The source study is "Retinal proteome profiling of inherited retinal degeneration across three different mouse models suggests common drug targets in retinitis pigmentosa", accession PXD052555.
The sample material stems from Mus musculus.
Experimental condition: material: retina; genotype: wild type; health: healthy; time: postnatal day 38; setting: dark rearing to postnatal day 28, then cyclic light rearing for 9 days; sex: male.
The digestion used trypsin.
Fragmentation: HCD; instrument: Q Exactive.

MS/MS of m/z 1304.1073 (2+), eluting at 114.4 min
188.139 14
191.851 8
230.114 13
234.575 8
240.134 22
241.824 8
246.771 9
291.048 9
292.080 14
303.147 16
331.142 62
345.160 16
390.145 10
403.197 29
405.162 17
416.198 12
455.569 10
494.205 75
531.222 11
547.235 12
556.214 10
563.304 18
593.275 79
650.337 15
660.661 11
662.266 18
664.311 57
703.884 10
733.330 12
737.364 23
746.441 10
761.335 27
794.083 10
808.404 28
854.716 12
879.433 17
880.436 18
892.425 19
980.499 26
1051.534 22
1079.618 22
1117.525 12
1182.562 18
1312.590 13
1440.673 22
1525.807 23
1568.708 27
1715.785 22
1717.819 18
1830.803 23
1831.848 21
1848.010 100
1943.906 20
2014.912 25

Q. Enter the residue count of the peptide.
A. 23 amino acid residues.

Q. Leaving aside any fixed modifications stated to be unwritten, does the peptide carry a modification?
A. Yes: carbamidomethylation on the N-terminus and carbamidomethylation on C2.

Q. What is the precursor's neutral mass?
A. Subtract 1.00728 from the m/z and multiply the result by 2: 2606.200 Da.

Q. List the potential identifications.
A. [Carbamidomethyl]-LC[Carbamidomethyl]YVALDFEQEMATAASSSSLEK (confidence 0.90)

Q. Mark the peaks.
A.
- y5, 563.304
- y6, 650.337
- y7, 737.364
- y8, 808.404
- y9, 879.433
- y10, 980.499
- y11, 1051.534
- y12, 1182.562
- y15, 1568.708
- y16, 1715.785
- y17, 1830.803
- y18, 1943.906
- y19, 2014.912
- b2, 331.142
- b3, 494.205
- b4, 593.275
- b5, 664.311
- b7, 892.425
- a2, 303.147
- internal AAS, 230.114
- y9+i, 880.436

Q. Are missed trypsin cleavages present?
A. Missed sites: 0.